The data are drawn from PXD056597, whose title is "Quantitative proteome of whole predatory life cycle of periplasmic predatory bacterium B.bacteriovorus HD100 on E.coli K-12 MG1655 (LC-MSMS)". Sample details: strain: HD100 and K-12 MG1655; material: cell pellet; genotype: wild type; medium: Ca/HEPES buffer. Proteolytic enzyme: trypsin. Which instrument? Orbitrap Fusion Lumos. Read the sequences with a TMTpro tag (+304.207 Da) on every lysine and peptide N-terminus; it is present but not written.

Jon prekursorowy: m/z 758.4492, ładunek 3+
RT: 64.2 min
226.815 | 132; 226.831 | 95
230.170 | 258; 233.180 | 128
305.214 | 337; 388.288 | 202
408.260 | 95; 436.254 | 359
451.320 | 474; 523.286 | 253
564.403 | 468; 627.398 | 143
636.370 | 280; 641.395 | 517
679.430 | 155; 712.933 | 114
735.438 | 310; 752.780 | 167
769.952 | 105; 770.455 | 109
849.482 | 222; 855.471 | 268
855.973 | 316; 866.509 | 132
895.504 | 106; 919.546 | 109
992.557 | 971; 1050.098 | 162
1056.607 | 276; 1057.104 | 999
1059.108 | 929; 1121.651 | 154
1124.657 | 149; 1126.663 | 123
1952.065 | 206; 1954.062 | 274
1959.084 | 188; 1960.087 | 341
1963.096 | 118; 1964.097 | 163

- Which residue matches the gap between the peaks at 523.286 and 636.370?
  The spacing comes out at 113.084. That corresponds to leucine or isoleucine (L/I), residue mass 113.084.

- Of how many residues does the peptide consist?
  A total of 12 residues.

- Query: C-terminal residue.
  K, that is, lysine.

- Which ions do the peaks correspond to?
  [(451.320, "y1"), (564.403, "y2"), (679.430, "y3"), (895.504, "y5"), (992.557, "y6"), (712.933, "y7++"), (769.952, "y8++"), (919.546, "y11++"), (436.254, "b1"), (523.286, "b2"), (636.370, "b3"), (735.438, "b4"), (849.482, "b5"), (641.395, "b6++"), (855.471, "b10++"), (408.260, "a1"), (752.780, "p-NH3+++"), (305.214, "whole tag"), (770.455, "y8++ isotope"), (855.973, "b10++ isotope")]

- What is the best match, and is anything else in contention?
  MSLVNKPSEDIK, probability 0.99

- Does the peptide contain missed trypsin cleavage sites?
  No site was missed.